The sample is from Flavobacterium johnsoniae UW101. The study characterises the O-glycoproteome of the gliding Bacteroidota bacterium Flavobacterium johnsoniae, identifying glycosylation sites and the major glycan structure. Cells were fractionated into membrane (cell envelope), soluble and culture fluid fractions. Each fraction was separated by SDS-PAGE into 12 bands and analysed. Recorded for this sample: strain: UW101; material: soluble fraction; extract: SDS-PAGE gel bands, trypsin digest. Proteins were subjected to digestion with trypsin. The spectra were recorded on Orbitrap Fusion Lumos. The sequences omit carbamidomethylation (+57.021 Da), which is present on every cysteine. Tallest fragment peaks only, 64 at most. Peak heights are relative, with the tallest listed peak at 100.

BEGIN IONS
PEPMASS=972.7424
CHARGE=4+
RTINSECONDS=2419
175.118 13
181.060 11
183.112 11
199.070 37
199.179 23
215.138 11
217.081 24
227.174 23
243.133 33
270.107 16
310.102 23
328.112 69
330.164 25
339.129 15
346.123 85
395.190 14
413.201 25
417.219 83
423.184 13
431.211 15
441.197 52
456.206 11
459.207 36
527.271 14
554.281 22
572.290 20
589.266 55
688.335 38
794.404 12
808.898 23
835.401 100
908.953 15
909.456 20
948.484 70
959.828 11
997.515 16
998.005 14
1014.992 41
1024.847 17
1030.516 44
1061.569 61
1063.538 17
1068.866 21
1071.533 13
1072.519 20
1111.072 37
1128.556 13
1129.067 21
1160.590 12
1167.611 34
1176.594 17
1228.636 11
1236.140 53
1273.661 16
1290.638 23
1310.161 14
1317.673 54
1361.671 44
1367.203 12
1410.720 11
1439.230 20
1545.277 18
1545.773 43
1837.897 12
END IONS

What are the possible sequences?
#1 ESELILNPDGSVYHLNLRPEHIANDIIFVGDQNR [confident, 99%]

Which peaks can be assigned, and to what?
y1 at 175.118, b2-H2O at 199.070, LI-CO internal at 199.179, EL-CO internal at 215.138, b2 at 217.081, LI internal at 227.174, EL internal at 243.133, PDG internal at 270.107, b3-H2O at 328.112, SEL internal at 330.164, b3 at 346.123, y3 at 417.219, a4 at 431.211, b4-H2O at 441.197, PDGSV internal at 456.206, b4 at 459.207, b5-H2O at 554.281, b5 at 572.290, y5 at 589.266, y6 at 688.335, y7 at 835.401, y8 at 948.484, y25+++ at 959.828, y17++ at 997.515, y27+++ at 1030.516, y9 at 1061.569, y19++ at 1111.072, y20++ at 1167.611, y10 at 1176.594, y21++ at 1236.140, y11 at 1290.638, y22++ at 1317.673, y12 at 1361.671, y23++ at 1367.203, y24++ at 1410.720, y25++ at 1439.230, y27++ at 1545.277, y27++ isotope at 1545.773, y16 at 1837.897

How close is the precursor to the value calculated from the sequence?
Using the theoretical m/z of 972.7473, one obtains an error of -5.1 ppm.

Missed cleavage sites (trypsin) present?
No, none.